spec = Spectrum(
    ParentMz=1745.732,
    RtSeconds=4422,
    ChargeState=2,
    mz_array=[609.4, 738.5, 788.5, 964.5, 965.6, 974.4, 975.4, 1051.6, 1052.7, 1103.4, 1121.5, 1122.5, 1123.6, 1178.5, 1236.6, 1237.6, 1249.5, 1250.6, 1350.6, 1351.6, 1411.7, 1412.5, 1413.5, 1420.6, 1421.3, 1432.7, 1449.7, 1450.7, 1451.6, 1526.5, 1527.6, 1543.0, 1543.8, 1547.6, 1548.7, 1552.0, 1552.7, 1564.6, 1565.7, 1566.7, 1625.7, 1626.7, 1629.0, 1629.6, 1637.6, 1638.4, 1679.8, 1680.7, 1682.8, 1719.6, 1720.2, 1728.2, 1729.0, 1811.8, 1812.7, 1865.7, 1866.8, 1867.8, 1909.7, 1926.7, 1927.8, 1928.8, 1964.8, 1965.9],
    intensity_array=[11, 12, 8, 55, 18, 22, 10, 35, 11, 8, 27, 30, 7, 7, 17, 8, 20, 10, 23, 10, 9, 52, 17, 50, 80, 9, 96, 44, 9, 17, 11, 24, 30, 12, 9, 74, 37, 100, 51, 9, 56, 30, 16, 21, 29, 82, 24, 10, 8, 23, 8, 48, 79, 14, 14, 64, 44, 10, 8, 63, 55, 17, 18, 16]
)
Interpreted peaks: {"y5": 609.4, "y6": 738.5, "b7": 788.5, "y8": 964.5, "y8+i": 965.6, "b8": 974.4, "b8+i": 975.4, "y9": 1051.6, "y9+i": 1052.7, "b9-H2O": 1103.4, "b9": 1121.5, "y10": 1122.5, "y10+i": 1123.6, "b10": 1178.5, "y11": 1236.6, "y11+i": 1237.6, "b11": 1249.5, "b11+i": 1250.6, "y12": 1350.6, "y12+i": 1351.6, "y25-H2O^2": 1411.7, "b12": 1412.5, "b12+i": 1413.5, "y25^2": 1420.6, "y13-NH3 or b26-H2O^2": 1432.7, "y13": 1449.7, "y13+i": 1450.7, "b13": 1526.5, "b13+i": 1527.6, "y14-NH3": 1547.6, "y14-NH3+i": 1548.7, "y27^2": 1552.0, "y14": 1564.6, "y14+i": 1565.7, "b14": 1625.7, "b14+i": 1626.7, "y29^2": 1637.6, "y15": 1679.8, "y15+i": 1680.7, "b15": 1682.8, "b16": 1811.8, "b16+i": 1812.7, "y17": 1865.7, "y17+i": 1866.8, "b17-NH3": 1909.7, "b17": 1926.7, "b17+i": 1927.8, "y18": 1964.8, "y18+i": 1965.9}
Candidate peptides:
1. SEGDFDHWFGAYNVGEDDVNNASPEEAEAYR	confident
Modified residues: none | Calculated monoisotopic mass: 3489.4294 Da | Intensity explained: 73% | Backbone bonds with an ion: 22 of 30 | Measured neutral mass: 3489.449 Da

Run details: The material is from Magallana gigas. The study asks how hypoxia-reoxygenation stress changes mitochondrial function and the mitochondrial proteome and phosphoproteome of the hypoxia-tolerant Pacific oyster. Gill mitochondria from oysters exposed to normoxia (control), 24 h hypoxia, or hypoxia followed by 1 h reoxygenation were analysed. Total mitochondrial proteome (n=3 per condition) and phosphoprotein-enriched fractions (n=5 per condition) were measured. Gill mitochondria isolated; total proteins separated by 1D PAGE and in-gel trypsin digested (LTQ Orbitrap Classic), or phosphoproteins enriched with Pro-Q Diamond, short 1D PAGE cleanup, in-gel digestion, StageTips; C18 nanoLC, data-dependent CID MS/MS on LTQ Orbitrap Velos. Experimental condition: material: gill mitochondria. Enzyme used for proteolysis: trypsin. These are CID spectra. Low-resolution MS/MS; allow 0.5 m/z on fragment masses.